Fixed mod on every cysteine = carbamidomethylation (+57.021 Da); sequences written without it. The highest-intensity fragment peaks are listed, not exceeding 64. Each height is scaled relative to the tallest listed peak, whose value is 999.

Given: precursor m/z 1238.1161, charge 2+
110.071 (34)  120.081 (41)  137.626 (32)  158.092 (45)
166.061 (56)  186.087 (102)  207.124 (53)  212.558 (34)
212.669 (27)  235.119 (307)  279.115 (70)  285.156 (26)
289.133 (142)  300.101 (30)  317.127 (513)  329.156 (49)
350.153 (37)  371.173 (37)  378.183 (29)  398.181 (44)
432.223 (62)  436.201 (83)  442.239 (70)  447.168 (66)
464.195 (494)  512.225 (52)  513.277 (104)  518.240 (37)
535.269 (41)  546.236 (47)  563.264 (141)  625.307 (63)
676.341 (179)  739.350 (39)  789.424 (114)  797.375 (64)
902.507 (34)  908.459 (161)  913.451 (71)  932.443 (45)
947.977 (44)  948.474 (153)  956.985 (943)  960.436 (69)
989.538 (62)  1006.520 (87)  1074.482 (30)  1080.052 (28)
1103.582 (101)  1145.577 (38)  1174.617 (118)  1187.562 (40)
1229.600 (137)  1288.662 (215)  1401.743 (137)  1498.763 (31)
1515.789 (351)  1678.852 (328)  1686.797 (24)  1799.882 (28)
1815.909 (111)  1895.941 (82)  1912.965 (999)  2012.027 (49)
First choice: NAMFVPHYNLNANSIIYALN[-17.0265]GR
Certainty: possible
Peak identities: 329.156 -> y3; 442.239 -> y4; 513.277 -> y5; 676.341 -> y6; 789.424 -> y7; 902.507 -> y8; 989.538 -> y9; 1103.582 -> y10; 1174.617 -> y11; 1288.662 -> y12; 1401.743 -> y13; 1515.789 -> y14; 1678.852 -> y15; 1815.909 -> y16; 908.459 -> y16^2+; 1912.965 -> y17; 956.985 -> y17^2+; 2012.027 -> y18; 1006.520 -> y18^2+; 1080.052 -> y19^2+; 1145.577 -> y20^2+; 186.087 -> b2; 317.127 -> b3; 464.195 -> b4; 563.264 -> b5; 797.375 -> b7; 960.436 -> b8; 1074.482 -> b9; 1187.562 -> b10; 1686.797 -> b15; 1799.882 -> b16; 1498.763 -> y14-17; 1895.941 -> y17-17; 947.977 -> y17-18^2+; 948.474 -> y17-17^2+; 300.101 -> b3-17; 447.168 -> b4-17; 546.236 -> b5-17; 158.092 -> a2; 289.133 -> a3; 436.201 -> a4; 535.269 -> a5; 932.443 -> a8; 1229.600 -> prec-17^2+; 207.124 -> int PH-28; 235.119 -> int PH; 279.115 -> int MF; 350.153 -> int AMF; 378.183 -> int MFV; 398.181 -> int PHY; 512.225 -> int PHYN; 625.307 -> int PHYNL; 739.350 -> int PHYNLN; 110.071 -> Imm-H; 120.081 -> Imm-F

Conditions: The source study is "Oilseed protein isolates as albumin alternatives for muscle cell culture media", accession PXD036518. The sample: organism: Glycine max; material: soybean protein isolate; extract: alkaline extraction, acid precipitation, soluble at pH 7.2, ultrafiltration 3 kDa. Digested with trypsin. Tandem mass spectra were obtained on Orbitrap Exploris 480 by means of HCD fragmentation.